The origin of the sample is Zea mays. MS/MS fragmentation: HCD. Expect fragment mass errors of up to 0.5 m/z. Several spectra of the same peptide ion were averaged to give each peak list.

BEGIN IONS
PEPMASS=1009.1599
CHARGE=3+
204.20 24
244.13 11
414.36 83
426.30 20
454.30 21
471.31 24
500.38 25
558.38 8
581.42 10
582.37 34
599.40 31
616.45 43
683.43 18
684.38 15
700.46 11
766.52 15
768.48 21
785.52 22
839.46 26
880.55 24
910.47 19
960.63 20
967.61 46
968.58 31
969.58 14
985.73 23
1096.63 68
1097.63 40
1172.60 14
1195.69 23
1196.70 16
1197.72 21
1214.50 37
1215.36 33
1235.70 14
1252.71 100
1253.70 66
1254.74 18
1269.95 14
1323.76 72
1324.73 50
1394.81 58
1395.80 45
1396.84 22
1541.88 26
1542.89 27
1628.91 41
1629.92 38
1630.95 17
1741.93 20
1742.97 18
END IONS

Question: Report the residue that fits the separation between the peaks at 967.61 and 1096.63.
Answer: The gap comes to 129.02. The residue that fits is glutamate (E), residue mass 129.04.

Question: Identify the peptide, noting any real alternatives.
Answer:
1) DLGANQWAEADILSFAAGVESNTNHPLGK (0.99)

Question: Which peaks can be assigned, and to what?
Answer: 204.20: y2 | 414.36: y4 | 454.30: b5-NH3 | 471.31: b5 | 581.42: b6-H2O or y17 3+ | 582.37: b6-NH3 | 599.40: b6 | 766.52: y7 | 768.48: b7-NH3 | 785.52: b7 | 839.46: b8-NH3 | 880.55: y8 | 967.61: y9 | 968.58: y9 isotope | 985.73: y19 2+ | 1096.63: y10 | 1097.63: y10 isotope | 1195.69: y11 | 1196.70: y11 isotope | 1214.50: y23 2+ | 1235.70: y12-NH3 | 1252.71: y12 | 1253.70: y12 isotope | 1323.76: y13 | 1324.73: y13 isotope | 1394.81: y14 | 1395.80: y14 isotope | 1541.88: y15 | 1542.89: y15 isotope | 1628.91: y16 | 1629.92: y16 isotope | 1741.93: y17 | 1742.97: y17 isotope

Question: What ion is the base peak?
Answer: Ion: y12. m/z: 1252.71. Corresponds to the last 12 residues (GVESNTNHPLGK), charge 1+.

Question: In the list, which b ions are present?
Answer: b5, b6 and b7.